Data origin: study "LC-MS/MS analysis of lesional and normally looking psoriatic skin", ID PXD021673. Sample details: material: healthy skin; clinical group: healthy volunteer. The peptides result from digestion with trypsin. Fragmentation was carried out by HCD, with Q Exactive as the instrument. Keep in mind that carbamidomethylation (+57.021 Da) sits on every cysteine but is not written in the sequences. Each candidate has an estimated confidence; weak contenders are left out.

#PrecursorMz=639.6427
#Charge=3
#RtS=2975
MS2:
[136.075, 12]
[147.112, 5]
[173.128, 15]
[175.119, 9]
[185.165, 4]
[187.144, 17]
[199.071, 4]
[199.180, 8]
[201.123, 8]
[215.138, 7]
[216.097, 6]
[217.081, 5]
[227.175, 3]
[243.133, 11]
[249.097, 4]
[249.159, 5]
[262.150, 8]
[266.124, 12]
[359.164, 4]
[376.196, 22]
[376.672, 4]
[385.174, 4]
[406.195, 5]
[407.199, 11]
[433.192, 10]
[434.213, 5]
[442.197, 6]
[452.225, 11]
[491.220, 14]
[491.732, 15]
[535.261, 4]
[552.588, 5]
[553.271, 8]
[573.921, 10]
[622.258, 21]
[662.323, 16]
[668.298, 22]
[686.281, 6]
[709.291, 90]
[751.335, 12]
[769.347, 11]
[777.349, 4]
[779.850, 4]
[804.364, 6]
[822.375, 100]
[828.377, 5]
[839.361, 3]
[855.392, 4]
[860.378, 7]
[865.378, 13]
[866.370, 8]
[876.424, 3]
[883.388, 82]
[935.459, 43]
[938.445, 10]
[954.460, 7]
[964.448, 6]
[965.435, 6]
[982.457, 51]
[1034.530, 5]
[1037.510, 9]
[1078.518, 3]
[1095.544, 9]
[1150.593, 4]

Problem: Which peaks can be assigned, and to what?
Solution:
y7	822.375
y6	709.291
b8	883.388
b9	982.457
y8	935.459
b6	668.298
y3	376.196
y5	622.258
VT-CO internal	173.128
b9(2+)	491.732
y4	491.220
b8-H2O	865.378
b7-H2O	751.335
b2	266.124
b4	452.225
b7	769.347
b8-H2O(2+)	433.192
b10	1095.544
y1	175.119
y2	262.150
b5	553.271
IL-CO internal	199.180
VT internal	201.123
a9	954.460
b9-H2O	964.448
QS internal	216.097
y7-H2O	804.364
b9-NH3	965.435
b8(2+)	442.197
b4-H2O	434.213
y9	1034.530
TD internal	217.081
TD-H2O internal	199.071
y3-NH3	359.164
b7(2+)	385.174
b5-H2O	535.261
b2-NH3	249.097
a8	855.392
IL internal	227.175
b10-NH3	1078.518

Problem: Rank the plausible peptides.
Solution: HQSVTDTNVILSMDNSR - 0.99

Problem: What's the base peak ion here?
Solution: At m/z 822.375: y7, corresponding to the last 7 residues (LSMDNSR), charge 1+.